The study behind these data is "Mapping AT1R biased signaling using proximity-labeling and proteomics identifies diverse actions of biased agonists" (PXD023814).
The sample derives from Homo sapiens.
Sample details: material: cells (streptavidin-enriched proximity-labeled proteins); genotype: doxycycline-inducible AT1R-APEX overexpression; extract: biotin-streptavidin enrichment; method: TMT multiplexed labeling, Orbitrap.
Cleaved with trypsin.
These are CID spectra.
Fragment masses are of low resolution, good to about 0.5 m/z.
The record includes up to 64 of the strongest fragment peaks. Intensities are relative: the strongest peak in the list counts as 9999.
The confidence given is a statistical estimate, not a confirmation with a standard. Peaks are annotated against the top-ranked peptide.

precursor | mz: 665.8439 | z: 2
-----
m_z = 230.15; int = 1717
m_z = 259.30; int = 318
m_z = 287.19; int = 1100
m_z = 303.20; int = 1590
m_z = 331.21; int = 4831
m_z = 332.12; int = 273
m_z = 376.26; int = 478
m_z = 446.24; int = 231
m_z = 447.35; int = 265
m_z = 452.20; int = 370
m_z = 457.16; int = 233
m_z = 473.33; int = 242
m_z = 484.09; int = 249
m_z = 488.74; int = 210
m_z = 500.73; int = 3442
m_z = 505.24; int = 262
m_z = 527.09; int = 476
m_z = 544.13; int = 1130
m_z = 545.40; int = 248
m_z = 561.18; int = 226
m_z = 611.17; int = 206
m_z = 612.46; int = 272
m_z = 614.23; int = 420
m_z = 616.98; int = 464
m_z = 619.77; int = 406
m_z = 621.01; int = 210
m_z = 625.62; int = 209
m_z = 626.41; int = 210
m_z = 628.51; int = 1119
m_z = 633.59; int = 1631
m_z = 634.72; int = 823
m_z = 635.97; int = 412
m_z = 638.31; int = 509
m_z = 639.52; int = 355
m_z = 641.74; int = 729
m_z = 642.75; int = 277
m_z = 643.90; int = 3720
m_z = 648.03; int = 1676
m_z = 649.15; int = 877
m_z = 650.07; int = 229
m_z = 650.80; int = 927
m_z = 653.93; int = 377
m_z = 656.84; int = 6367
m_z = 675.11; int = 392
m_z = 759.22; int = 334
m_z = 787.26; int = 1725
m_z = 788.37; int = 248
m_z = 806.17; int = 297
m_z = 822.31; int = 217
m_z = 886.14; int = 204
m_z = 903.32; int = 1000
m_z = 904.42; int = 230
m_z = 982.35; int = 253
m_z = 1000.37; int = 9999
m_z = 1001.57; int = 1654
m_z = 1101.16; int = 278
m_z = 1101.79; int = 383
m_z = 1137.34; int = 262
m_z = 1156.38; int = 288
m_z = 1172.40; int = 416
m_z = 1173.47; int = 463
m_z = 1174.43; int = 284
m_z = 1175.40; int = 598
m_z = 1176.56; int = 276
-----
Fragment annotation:
m/z 544.13: y5
m/z 675.11: y6 +M
m/z 806.17: y7 +M
m/z 903.32: y8 +P
m/z 452.20: y8++
m/z 1000.37: y9 +P
m/z 500.73: y9++
m/z 331.21: b1 +[TMT6plex]-T
m/z 787.26: b5
m/z 1156.38: b9
m/z 527.09: y5-NH3
m/z 982.35: y9-H2O
m/z 638.31: b4-H2O
m/z 303.20: y2 or a1
m/z 656.84: precursor-H2O++
m/z 904.42: y8 M+1
m/z 1001.57: y9 M+1
Peptide candidates: {"[TMT6plex]-TPPMMPGSQR": "very strong, 99%"}
Mods: a TMT 6/10/11-plex tag on the N-terminus
Formula: C53[13C]4H96N15[15N]O16S2
Error: -0.3 ppm
Explained intensity: 57%
Backbone bonds with an ion: 6 of 9
Source protein: Erbin (ERBIN, Q96RT1)
Protein positions: 1116-1125
Organism: Homo sapiens
Precursor neutral mass: 1329.673 Da
Stretches of unproven order: P6-Q9